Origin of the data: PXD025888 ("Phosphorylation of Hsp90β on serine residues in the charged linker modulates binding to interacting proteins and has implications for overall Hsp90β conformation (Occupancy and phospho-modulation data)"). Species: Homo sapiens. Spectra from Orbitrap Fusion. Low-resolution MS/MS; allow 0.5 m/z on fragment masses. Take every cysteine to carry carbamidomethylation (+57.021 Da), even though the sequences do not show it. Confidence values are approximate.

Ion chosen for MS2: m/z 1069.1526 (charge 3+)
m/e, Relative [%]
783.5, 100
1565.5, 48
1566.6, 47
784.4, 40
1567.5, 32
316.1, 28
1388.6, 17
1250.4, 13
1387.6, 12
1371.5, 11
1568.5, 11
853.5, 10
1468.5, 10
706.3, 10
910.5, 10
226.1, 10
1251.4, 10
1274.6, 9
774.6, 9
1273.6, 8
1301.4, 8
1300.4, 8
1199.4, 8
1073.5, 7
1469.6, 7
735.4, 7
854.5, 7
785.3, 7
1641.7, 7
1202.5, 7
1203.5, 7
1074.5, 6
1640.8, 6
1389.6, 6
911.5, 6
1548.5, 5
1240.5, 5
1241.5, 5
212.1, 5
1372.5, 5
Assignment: unknown